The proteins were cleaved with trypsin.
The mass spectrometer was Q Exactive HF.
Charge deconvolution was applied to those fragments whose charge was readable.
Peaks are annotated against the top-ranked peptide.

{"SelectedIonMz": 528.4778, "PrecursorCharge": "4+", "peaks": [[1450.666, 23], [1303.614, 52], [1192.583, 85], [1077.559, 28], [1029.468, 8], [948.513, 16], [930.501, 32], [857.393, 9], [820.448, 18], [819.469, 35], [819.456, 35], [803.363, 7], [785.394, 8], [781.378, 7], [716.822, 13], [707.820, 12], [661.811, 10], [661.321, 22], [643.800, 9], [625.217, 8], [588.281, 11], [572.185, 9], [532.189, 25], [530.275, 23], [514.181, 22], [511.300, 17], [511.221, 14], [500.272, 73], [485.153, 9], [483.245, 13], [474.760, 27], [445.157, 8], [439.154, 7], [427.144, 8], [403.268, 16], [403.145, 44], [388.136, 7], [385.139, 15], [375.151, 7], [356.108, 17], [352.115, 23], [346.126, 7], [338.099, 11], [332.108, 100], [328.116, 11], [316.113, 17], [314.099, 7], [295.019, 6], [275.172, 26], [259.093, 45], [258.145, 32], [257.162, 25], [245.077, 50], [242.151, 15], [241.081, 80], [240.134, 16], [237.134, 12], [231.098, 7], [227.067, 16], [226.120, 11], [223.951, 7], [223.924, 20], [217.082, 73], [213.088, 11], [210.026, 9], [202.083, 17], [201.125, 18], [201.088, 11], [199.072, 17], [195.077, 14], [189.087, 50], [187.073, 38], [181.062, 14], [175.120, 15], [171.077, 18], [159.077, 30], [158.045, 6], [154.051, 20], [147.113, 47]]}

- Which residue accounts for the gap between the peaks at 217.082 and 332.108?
  The difference is 115.026, which corresponds to aspartate (D), residue mass 115.027.

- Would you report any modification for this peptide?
  None to report.

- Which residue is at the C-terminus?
  Lysine (K).

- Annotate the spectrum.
  147.113 [y1]; 275.172 [y2]; 403.268 [y3]; 819.469 [y7]; 948.513 [y8]; 474.760 [y8^2+]; 1077.559 [y9]; 1192.583 [y10]; 661.321 [y11^2+]; 1450.666 [y12]; 217.082 [b2]; 332.108 [b3]; 403.145 [b4]; 532.189 [b5]; 257.162 [y2-18]; 258.145 [y2-17]; 930.501 [y8-18]; 530.275 [y9-18^2+]; 588.281 [y10-17^2+]; 1303.614 [y11-18]; 199.072 [b2-18]; 314.099 [b3-18]; 385.139 [b4-18]; 514.181 [b5-18]; 189.087 [a2]; 375.151 [a4]; 159.077 [int(DA-28)]; 187.073 [int(DA)]; 201.088 [int(AE)]; 202.083 [int(SN)]; 227.067 [int(ED-18)]; 231.098 [int(EE-28)]; 241.081 [int(EE-18)]; 245.077 [int(ED)]; 259.093 [int(EE)]; 316.113 [int(EDA)]; 328.116 [int(EES-18)]; 346.126 [int(EES)]; 388.136 [int(EEE)]; 445.157 [int(EDAE)]

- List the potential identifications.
  SEDAEEEEDEESSNKKQK
Confidence: 99%

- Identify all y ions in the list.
  y1, y2, y3, y7, y8, y9, y10, y11 and y12.

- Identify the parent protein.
  Nuclear localization sequence-binding protein (NSR1, P27476, Saccharomyces cerevisiae), residues 143 to 160.

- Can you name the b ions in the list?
  b2, b3, b4 and b5.